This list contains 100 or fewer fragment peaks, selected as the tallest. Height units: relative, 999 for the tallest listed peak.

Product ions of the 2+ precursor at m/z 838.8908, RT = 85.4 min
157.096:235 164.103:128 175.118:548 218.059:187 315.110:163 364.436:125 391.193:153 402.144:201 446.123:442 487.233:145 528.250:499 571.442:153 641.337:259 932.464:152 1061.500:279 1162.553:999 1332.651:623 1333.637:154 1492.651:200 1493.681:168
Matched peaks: [(175.118, "y1 +R"), (391.193, "y3 +TD"), (528.250, "y4 +H"), (641.337, "y5 +L"), (932.464, "y7 +QY"), (1061.500, "y8 +E"), (1162.553, "y9 +T"), (1332.651, "y11 +GL"), (402.144, "b4"), (157.096, "a2"), (218.059, "int C[+57.0215]G"), (315.110, "int PC[+57.0215]G")]
Assignment: SPC[+57.0215]GLTEQYLHTDR
Confidence: confident, 99%
Alternatives: none found
Chemical formula: C70H109N21O25S | Calculated monoisotopic mass: 1675.7624 Da | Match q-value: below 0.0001 | Precursor neutral mass: 1675.767 Da

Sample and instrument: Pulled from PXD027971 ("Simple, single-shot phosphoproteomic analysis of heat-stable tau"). Organisms in this study: Macaca mulatta and Rattus norvegicus. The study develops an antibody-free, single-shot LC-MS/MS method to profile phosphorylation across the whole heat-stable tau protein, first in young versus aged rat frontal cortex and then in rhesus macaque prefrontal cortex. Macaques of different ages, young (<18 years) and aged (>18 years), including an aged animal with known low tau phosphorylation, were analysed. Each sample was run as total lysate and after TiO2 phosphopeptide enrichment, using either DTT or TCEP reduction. Recorded for this sample: material: dorsolateral prefrontal cortex; time: 7 years of age; age group: young; extract: heat-stable fraction, total lysate (unenriched). Proteins were proteolysed with trypsin. Source instrument: Q Exactive.